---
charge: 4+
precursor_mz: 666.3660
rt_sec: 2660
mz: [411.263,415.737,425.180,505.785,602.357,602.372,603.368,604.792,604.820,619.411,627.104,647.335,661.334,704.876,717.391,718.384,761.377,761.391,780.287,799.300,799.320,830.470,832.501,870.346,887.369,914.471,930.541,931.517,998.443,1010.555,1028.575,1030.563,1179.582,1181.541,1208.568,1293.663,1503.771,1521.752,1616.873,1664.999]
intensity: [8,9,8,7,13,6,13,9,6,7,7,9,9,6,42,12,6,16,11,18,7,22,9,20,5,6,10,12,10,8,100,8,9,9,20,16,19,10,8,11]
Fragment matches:
602.357,y5
717.391,y6
830.470,y7
415.737,y7^2
931.517,y8
1028.575,y9
1664.999,y15
425.180,b4
799.300,b8
870.346,b9
998.443,b10
1208.568,b12
604.792,b12^2
661.334,b13^2
1521.752,b15
761.391,b15^2
1010.555,y9-18
505.785,y9-18^2
1503.771,b15-18
1616.873,b16-18
411.263,int. ISIP
Proposed peptide: SAHEMGADAKPIIISIPTLN(deam)GKIER
Estimated confidence: 90%
Theoretical neutral mass: 2661.4160 Da | Precursor error: +7.1 ppm | Share of listed intensity explained: 70% | Cleavages seen: 12 of 24 | Species: Chryseobacterium nematophagum | Measured neutral mass: 2661.435 Da

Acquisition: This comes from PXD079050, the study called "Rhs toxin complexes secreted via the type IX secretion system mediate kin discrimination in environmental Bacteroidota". Source species: Chryseobacterium nematophagum. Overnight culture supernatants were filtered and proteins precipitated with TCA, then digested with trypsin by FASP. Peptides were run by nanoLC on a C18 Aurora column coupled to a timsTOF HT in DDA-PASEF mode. The sample: material: culture supernatant (secreted proteins); genotype: wild type; time: overnight culture; extract: TCA precipitation. Cleavage enzyme: trypsin. Instrument used: timsTOF HT.